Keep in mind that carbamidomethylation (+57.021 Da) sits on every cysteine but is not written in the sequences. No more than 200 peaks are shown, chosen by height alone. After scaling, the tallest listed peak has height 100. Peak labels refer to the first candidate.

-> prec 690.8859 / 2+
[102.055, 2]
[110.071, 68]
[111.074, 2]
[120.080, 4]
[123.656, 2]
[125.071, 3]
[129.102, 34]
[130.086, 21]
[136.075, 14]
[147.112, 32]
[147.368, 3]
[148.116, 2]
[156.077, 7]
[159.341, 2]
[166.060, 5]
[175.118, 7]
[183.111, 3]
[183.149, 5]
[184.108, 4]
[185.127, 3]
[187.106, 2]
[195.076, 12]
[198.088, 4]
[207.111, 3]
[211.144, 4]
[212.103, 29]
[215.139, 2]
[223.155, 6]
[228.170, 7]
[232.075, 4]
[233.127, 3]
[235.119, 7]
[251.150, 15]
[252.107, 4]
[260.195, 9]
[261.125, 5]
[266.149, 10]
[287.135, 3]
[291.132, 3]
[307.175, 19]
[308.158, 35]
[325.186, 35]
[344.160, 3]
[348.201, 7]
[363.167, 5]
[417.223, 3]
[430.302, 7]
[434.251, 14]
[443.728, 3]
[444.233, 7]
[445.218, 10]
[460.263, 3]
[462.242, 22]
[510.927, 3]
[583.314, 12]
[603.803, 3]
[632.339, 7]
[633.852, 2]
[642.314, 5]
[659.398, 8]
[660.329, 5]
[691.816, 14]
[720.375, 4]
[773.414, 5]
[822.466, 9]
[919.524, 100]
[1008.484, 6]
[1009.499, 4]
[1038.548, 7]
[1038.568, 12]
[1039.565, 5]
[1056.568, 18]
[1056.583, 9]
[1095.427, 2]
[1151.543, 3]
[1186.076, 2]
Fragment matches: y1 147.112, y2 260.195, y4 430.302, y6 659.398, y7 822.466, y8 919.524, y8^2 460.263, y9 1056.583, y11^2 633.852, b2 212.103, b3 325.186, b4 462.242, b9 1008.484, y1-18 129.102, y1-17 130.086, y9-18 1038.568, b2-17 195.076, b3-18 307.175, b3-17 308.158, b4-18 444.233, b4-17 445.218, a2 184.108, a4 434.251, PL-28 internal 183.149, PL internal 211.144, LH-28 internal 223.155, HP internal 235.119, LH internal 251.150, TQG internal 287.135, PLH internal 348.201, PYTQGL internal 660.329, imm H 110.071, imm Y 136.075, imm H 13C 111.074, y1 13C 148.116, y9-18 13C 1039.565
Ranking:
1) NPLHPYTQGLIK (99%)
PTMs: none | Chemical formula: C64H101N17O17 | Theoretical neutral mass: 1379.7561 Da | Explained intensity: 75% | Cleavages seen: 10 of 11 | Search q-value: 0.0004 | Residues whose order the peaks leave open: T7-Q8

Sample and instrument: Digestion protease: trypsin. MS used: Q Exactive. Where isotope peaks gave a fragment's charge, it was converted to its singly charged m/z.